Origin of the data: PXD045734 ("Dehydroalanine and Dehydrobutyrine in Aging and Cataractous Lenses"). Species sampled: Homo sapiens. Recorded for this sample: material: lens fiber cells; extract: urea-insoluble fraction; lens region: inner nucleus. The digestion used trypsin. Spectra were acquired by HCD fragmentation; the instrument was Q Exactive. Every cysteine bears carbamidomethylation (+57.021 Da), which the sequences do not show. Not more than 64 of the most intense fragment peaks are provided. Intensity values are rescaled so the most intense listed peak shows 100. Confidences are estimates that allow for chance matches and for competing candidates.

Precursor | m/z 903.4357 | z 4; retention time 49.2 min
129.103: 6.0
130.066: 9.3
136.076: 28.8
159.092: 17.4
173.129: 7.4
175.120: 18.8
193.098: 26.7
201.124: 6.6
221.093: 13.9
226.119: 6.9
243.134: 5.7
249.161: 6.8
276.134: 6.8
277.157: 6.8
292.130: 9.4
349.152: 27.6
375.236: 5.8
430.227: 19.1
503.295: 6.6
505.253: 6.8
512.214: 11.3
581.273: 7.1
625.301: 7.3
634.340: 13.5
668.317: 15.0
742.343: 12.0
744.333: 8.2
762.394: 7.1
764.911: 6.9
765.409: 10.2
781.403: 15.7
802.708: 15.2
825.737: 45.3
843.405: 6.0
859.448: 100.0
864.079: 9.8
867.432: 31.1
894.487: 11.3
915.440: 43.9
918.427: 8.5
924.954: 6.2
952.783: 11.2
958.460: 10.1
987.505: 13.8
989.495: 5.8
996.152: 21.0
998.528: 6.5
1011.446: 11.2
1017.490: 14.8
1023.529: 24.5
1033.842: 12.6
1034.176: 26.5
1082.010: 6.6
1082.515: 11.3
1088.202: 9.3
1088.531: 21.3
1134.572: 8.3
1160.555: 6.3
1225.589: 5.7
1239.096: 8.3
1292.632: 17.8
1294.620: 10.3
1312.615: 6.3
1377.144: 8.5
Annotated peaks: 175.120 y1 +R | 924.954 y15^2 | 825.737 y19^3 | 864.079 y20^3 +D | 915.440 y22^3 +PG | 958.460 y23^3 +E | 996.152 y24^3 +L | 1033.842 y25^3 +L | 1088.202 y26^3 +Y | 221.093 b2 +GY | 349.152 b3 +Q | 512.214 b4 +Y | 625.301 b5 +L | 867.432 b7 +LE | 998.528 y8-NH3 | 193.098 a2 | 276.134 internal-GAF | 136.076 imm. Y | 159.092 imm. W | 1034.176 y25^3 isotope | 1088.531 y26^3 isotope
Candidate: GYQYLLEPGDFRHWNEWGAFQ[Deamidated]PQMQSLRR, 0.15; else GYQYLLEPGDFRHWN[Deamidated]EWGAFQPQMQSLRR, 0.15; else GYQYLLEPGDFRHWNEWGAFQPQ[Deamidated]MQSLRR, 0.05; else GYQYLLEPGDFRHWNEWGAFQPQMQ[Deamidated]SLRR, 0.05
The peaks do not settle the modification site.
Observed mass: 3609.714 Da